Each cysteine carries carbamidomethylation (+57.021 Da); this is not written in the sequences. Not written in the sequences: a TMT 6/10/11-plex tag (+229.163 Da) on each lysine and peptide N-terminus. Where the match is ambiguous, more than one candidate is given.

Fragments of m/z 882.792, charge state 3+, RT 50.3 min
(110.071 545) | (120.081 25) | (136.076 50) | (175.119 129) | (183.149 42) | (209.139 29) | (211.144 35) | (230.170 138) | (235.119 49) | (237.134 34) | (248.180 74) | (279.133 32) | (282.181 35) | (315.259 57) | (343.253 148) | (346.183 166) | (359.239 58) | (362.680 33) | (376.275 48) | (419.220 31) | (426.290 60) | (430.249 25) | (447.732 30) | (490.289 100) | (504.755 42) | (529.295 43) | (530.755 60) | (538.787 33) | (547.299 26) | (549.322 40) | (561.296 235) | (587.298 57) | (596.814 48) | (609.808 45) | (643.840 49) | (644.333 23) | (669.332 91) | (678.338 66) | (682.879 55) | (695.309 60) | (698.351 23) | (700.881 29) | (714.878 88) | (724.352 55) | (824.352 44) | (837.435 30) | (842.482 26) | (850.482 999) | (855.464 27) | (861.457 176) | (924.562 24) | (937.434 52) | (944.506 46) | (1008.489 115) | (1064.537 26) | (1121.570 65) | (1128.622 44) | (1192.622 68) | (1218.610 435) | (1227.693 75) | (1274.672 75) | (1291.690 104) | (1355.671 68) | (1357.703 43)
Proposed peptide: AEFM(ox)LGNIAVHPLALEAYDNGR [high]
Mods: oxidation on M4
Molecular formula: C115[13C]4H185N30[15N]O35S
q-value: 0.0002
Protein: Phosphoenolpyruvate synthase (DQK91_06945, A0A6P1ZK04)
Location: 631-652
Taxon: Oceanidesulfovibrio marinus
Residues whose order the peaks leave open: A1-E2, F3-M4, G6-A9, P12-A14, A17-D19, N20-G21
Assigned peaks:
immonium H	110.071
immonium F	120.081
immonium Y	136.076
y1	175.119
int(PL-CO)	183.149
int(VH-CO)	209.139
int(PL)	211.144
intact tag	230.170
int(HP)	235.119
int(VH)	237.134
int(PLA)	282.181
y3	346.183
b2	430.249
a3	549.322
y11 2+	609.808
y12-H2O 2+	669.332
y12 2+	678.338
y6	695.309
b11 2+	714.878
b4	724.352
y7	824.352
b5	837.435
b14 2+	855.464
precursor-CH4SO 3+	861.457
y8	937.434
b7-CH4SO	944.506
b9-CH4SO	1128.622
b9	1192.622
y11	1218.610
b10-CH4SO	1227.693
b10-NH3	1274.672
b10	1291.690
y12	1355.671

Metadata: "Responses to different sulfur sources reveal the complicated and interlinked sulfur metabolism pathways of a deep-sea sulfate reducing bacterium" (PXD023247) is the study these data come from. The sample was sourced from Oceanidesulfovibrio marinus. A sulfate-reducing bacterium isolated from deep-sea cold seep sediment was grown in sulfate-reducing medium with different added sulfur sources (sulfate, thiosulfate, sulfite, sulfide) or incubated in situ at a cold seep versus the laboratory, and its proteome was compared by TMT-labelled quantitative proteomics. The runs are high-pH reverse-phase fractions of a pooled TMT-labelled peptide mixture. Sample details: run type: fraction series; strain: CS1; material: cells. Protein cleavage by trypsin. Instrument: Q Exactive Plus; fragmentation: HCD.